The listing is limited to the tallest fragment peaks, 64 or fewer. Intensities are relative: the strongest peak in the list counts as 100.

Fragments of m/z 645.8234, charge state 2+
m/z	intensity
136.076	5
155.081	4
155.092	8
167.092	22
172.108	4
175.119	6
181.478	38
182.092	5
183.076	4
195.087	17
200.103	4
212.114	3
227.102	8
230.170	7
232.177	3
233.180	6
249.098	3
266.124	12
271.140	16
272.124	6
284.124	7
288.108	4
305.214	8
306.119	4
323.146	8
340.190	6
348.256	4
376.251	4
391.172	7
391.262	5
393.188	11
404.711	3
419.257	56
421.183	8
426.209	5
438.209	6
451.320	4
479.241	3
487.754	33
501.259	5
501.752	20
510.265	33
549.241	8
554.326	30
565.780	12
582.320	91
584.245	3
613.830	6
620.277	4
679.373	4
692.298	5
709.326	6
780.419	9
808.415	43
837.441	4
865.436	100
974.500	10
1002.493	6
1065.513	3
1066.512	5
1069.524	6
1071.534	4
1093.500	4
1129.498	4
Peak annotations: {"426.209": "y4", "709.326": "y7", "419.257": "b1", "582.320": "b2", "679.373": "b3", "808.415": "b4", "865.436": "b5", "1002.493": "b6", "501.752": "b6^2+", "565.780": "b7^2+", "271.140": "y3-18", "272.124": "y3-17", "692.298": "y7-17", "391.262": "a1", "554.326": "a2", "780.419": "a4", "837.441": "a5", "974.500": "a6", "167.092": "int(GH-28)", "172.108": "int(QA-28)", "195.087": "int(GH)", "200.103": "int(QA)", "227.102": "int(PE)", "266.124": "int(HQ)", "284.124": "int(PEG)", "323.146": "int(GHQ)", "421.183": "int(PEGH)", "549.241": "int(PEGHQ)", "620.277": "int(PEGHQA)", "136.076": "immonium Y", "305.214": "whole tag"}
Rank 1: (tmtpro)-NYPEGHQAA
Posterior probability: 99%
Chemical formula: C50[13C]7H84N14[15N]2O18; Theoretical neutral mass: 1289.6325 Da; Share of listed intensity explained: 68%; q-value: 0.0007; Protein match: NADH dehydrogenase [ubiquinone] flavoprotein 2, mitochondrial (Ndufv2, Q9D6J6); Position in protein: 68-76; Taxon: Mus musculus; Observed mass: 1289.632 Da

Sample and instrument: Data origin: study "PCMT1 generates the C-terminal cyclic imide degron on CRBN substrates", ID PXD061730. The study covers Homo sapiens and Mus musculus. Recorded for this sample: run type: fraction series; material: hippocampus; tmt channels: wild type and Crbn knockout mice (4 each); fraction: 4. Peptides were produced with trypsin as the protease. MS/MS on Orbitrap Eclipse, fragmentation by HCD.